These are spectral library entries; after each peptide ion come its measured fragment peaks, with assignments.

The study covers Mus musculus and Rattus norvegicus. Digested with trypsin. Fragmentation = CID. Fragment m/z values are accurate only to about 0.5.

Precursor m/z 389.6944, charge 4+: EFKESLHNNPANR
175.1,2
223.1,2
229.1,17 y4++
269.3,2
272.1,3 y2-NH3
288.1,1
289.1,54 y2
290.1,3
322.2,1
340.3,2
343.3,1
345.5,1
346.2,1
355.2,1
360.2,18 y3
361.2,3 y3 iso1
362.3,1
363.6,2
393.6,4
399.6,2
402.4,2
405.9,1
411.6,7
413.9,2
417.3,15
423.1,2
423.8,1
437.2,1
457.3,3 y4
459.3,7
460.6,1
470.5,2
475.5,3
477.4,1
484.1,5
484.8,2
492.8,3
510.0,3
510.9,1
518.9,28
527.2,1
532.8,14
541.4,100 b9-H2O++
542.2,2
550.4,35 b9++
581.4,7
589.9,16 b10-H2O++
598.8,2
Confidence: high

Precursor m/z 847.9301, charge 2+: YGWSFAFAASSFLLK
288.1,4
341.2,3
373.2,3 y3
407.2,7 b3
435.3,3
437.3,4
494.2,6 b4
506.4,3
508.2,8
520.4,10 y4
559.4,3
565.4,4
572.1,3
577.3,7
578.3,3
595.3,3
607.4,15 y5
613.3,5 a5
623.4,5 b5-H2O
641.4,7 b5
655.4,5
667.3,4
672.4,4
684.3,6 a6
694.4,54 y6
712.3,16 b6
726.2,5
737.8,7
747.4,4 y7-H2O
755.7,4
757.5,3
765.4,60 y7
774.5,4
778.6,5
797.3,4
809.1,4
810.4,3
813.5,3
814.6,4
816.8,4
818.6,3 y8-H2O
859.4,3 b7
883.5,3
898.3,5
902.4,4 a8
912.4,12 b8-H2O
913.7,3
930.5,10 b8
956.5,3
965.6,5 y9-H2O
973.3,3
983.6,100 y9
984.6,4 y9 iso1
1001.5,9 b9
1012.5,3
1037.4,9
1054.6,85 y10
1157.6,4 b11-H2O
1175.5,3 b11
1201.7,29 y11
1288.8,33 y12
1435.8,6 b13
1530.7,4 b14-H2O
1548.8,8 b14
Confidence: high

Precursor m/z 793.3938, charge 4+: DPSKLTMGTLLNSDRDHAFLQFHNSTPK
426.3,5
566.9,3
613.6,6
619.2,4
628.1,4
645.8,5
651.9,6
662.4,5
683.5,7 y6
691.3,5
699.7,3
700.7,7
701.5,3
707.0,4
710.1,5
718.9,5
729.5,3
732.8,4
736.0,4
738.6,5
740.5,10
741.2,5
742.7,8
752.9,6
753.9,3
755.9,12
757.6,4
760.5,21
765.0,100
766.8,5
800.3,4
830.4,9 y7 or b8
831.5,3
838.2,3
844.1,9 y22+++
865.7,4
872.2,8
876.0,7
877.7,20 y23+++
893.9,4
903.4,5
908.9,4
910.5,4
915.4,37 y24+++
916.4,4
927.7,7
931.9,4
932.9,6
938.4,3
941.7,7
942.7,4
957.9,8 y25+++
958.6,15 y8
959.5,5 y8 iso1
964.8,6
970.5,4
971.2,4
976.9,6
984.9,6
987.2,8 y26+++
1007.9,5
1064.3,4
1071.6,3 y9
1200.4,5
Confidence: high